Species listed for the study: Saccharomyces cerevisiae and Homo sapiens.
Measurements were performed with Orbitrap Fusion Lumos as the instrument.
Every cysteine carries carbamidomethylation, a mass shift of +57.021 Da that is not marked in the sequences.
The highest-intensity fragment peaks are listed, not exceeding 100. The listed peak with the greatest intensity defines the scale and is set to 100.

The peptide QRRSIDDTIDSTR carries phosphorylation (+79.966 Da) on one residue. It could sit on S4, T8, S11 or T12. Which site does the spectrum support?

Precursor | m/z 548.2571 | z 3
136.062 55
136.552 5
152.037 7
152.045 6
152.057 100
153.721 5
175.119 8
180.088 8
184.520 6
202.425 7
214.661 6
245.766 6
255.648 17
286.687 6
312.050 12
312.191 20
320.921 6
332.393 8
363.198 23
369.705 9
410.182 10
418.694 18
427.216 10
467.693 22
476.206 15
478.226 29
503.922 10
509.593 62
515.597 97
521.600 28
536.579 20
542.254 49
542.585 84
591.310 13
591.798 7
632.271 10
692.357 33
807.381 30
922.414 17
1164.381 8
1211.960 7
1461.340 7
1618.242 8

The modification is on S4: QRRS[+79.9663]IDDTIDSTR. On the basis of b6^2 at 418.694, y6 at 692.357 and y7 at 807.381, the site that fits is S4, not T8. A modification at S4 accounts for y3 at 363.198, y6 at 692.357 and y7 at 807.381, whereas one at S11 does not. y3 at 363.198, y6 at 692.357 and y7 at 807.381 can be explained by S4 but not by T12.

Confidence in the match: confident
Fragment matches: y1 +R (175.12), y3 +ST (363.20), y4 +D (478.23), y5 +I (591.31), y6 +T (692.36), y7 +D (807.38), y8 +D (922.41), b6^2 (418.69), b7^2 +D (476.21), b4-98^2 (255.65), b5-98^2 (312.19), b6-98^2 (369.71), b6-17^2 (410.18), b7-98^2 (427.22), b7-17^2 (467.69), b10-98^2 (591.80), b10-17^2 (632.27), parent-98^3 (515.60), parent-18^3 (542.25), parent-17^3 (542.59)